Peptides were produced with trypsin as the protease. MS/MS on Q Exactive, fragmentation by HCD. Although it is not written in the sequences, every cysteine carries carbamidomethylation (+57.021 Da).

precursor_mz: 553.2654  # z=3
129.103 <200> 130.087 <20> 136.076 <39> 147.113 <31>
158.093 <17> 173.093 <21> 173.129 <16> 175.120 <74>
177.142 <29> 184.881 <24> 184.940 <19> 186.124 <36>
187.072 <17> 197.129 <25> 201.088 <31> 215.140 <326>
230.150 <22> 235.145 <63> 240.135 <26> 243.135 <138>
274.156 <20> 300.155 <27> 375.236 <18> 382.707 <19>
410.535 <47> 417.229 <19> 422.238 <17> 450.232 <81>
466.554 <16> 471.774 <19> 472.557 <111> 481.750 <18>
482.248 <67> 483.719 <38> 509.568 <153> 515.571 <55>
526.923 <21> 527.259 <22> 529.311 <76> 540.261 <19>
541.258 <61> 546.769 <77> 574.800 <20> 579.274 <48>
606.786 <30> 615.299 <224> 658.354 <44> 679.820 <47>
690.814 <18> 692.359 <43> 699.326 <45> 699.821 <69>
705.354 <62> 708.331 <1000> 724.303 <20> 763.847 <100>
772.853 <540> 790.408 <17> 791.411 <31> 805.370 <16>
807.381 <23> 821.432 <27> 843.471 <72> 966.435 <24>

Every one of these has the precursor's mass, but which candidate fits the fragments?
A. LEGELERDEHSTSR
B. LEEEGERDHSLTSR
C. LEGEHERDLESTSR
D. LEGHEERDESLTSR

The answer is C. Matched b and y ions per candidate: 8 for A, 4 for B, 16 for C and 12 for D.

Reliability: near certain
Marked peaks:
y12^2+ 708.331
y13^2+ 772.853
a2 215.140
y10^2+ 615.299
b2 243.135
y12^3+ 472.557
y13-H2O^2+ 763.847
y4 450.232
y9^2+ 546.769
y1 175.120
y12-NH3^2+ 699.821
y8^2+ 482.248
y13^3+ 515.571
y5 579.274
y11^2+ 679.820
y12-H2O^2+ 699.326
y6 692.359
b8^2+ 483.719
y10-NH3^2+ 606.786
b3 300.155
b8 966.435
y7 807.381
b9^2+ 540.261
internal-EG 187.072
y1-NH3 158.093